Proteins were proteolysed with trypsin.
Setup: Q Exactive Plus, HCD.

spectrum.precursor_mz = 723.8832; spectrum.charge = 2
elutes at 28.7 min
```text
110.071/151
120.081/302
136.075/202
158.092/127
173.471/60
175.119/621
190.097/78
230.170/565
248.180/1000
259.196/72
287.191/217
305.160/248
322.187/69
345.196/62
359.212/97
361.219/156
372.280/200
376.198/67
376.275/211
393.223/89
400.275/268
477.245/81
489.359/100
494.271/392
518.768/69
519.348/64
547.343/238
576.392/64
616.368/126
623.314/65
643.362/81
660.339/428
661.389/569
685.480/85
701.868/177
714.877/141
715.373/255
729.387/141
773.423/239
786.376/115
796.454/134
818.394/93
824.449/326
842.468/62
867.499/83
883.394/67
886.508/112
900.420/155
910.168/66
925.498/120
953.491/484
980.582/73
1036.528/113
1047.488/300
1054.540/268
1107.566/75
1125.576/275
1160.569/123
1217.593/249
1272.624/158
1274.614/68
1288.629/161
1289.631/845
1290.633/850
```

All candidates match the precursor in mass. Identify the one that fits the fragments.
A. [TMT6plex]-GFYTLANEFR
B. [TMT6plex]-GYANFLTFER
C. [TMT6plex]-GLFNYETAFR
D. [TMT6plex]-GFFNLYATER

Choice C, [TMT6plex]-GLFNYETAFR.

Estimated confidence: 99%
Matched peaks:
  175.119 y1
  661.389 b4
  230.170 tag ion
  953.491 b6
  494.271 y4
  824.449 b5
  120.081 imm F
  1047.488 y8
  1125.576 b8
  400.275 b2
  1054.540 b7
  715.373 precursor-NH3^2
  305.160 y2-NH3
  547.343 b3
  287.191 b1
  136.075 imm Y
  372.280 a2
  900.420 y7
  714.877 precursor-H2O^2
  796.454 a5
  158.092 y1-NH3
  1160.569 y9
  925.498 a6
  786.376 y6
  1036.528 b7-H2O
  393.223 y3
  477.245 y4-NH3
  1107.566 b8-H2O
  259.196 a1
  322.187 y2
  883.394 y7-NH3
  376.198 y3-NH3
  623.314 y5
  519.348 a3